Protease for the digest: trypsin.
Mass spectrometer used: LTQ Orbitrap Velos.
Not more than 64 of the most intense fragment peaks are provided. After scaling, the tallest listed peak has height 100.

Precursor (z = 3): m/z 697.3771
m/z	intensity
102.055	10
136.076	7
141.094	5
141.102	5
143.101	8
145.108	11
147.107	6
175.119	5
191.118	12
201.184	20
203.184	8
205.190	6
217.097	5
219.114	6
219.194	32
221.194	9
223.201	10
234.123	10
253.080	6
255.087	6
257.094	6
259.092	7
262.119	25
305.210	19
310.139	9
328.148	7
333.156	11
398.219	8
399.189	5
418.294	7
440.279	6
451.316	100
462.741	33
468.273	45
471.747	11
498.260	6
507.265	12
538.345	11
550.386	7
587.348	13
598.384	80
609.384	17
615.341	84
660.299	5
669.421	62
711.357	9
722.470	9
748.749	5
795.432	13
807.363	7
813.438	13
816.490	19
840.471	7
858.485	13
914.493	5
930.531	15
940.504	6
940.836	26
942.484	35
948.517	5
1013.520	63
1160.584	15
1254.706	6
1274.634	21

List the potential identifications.
[iTRAQ8plex]-YFPTQ[Deamidated]AFNFAFK[iTRAQ8plex]
Conf.: 99%

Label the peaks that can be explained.
imm. Y 136.076 | internal AF-CO 191.118 | internal AF 219.114 | internal FN-CO 234.123 | internal FN 262.119 | whole tag 305.210 | internal PTQ[Deamidated]-H2O 310.139 | internal PTQ[Deamidated] 328.148 | internal AFN 333.156 | internal PTQ[Deamidated]A 399.189 | a1 440.279 | y1 451.316 | b1 468.273 | a2 587.348 | y2 598.384 | b2 615.341 | internal PTQ[Deamidated]AFN 660.299 | y3 669.421 | b4-H2O 795.432 | b4 813.438 | y4 816.490 | a5 914.493 | y5 930.531 | b5 942.484 | b6 1013.520 | b7 1160.584 | b8 1274.634

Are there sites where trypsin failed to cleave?
The peptide contains none.

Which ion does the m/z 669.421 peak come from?
mz=669.421; ion=y3; description=the last 3 residues (AFK), charge 1+